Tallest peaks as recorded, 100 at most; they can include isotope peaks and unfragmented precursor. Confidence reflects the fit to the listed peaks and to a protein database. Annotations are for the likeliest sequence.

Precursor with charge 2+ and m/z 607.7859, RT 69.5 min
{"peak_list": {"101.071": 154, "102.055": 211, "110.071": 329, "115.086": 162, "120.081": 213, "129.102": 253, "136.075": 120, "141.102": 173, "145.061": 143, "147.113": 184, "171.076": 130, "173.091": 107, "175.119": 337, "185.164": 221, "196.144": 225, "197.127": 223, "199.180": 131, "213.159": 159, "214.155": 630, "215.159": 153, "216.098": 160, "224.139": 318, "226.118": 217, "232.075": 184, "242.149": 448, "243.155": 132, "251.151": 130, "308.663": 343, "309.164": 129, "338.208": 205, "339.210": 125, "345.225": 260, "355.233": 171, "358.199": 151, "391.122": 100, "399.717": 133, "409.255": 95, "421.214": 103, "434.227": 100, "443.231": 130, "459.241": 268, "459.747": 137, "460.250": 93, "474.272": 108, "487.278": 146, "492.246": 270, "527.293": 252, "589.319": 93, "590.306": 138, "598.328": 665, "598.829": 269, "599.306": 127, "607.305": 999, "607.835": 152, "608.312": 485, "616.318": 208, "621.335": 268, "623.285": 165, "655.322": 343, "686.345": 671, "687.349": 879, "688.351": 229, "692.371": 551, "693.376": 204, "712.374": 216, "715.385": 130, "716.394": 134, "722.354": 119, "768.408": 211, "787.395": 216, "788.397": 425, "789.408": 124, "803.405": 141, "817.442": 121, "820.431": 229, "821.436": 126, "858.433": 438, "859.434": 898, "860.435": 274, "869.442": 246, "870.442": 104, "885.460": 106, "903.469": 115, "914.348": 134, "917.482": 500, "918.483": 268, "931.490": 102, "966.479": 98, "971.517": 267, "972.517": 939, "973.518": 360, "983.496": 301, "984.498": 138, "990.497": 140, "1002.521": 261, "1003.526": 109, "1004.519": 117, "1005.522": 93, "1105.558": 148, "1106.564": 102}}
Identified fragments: 175.119 = y1, 655.322 = y5, 768.408 = y6, 983.496 = y8, 492.246 = y8++, 232.075 = b2, 966.479 = y8-NH3, 120.081 = imm(F), 984.498 = y8 13C
ID: AC(+57.02)NTITFMTR
Match probability: 90%
Runners-up: -
Mods: carbamidomethylation on C2 | Monoisotopic mass: 1213.5584 Da | Precursor error: -0.9 ppm | Intensity explained: 9% | Cleavages seen: 4 of 9 | Neutral mass: 1213.557 Da
Another precursor seems to contribute: HLVHEVTSPQAFEGLR, 3+, precursor 607.32. Ions: 251.151 = b2, 345.225 = y3, 487.278 = b4, 616.318 = b5, 621.335 = y5, 692.371 = y6, 715.385 = b6, 820.431 = y7, 903.469 = b8, 917.482 = y8, 1004.519 = y9, 1105.558 = y10

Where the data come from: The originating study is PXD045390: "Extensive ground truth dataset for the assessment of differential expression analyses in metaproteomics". The enzyme used for digestion was trypsin. Acquisition details: instrument Orbitrap Exploris 480, fragmentation HCD.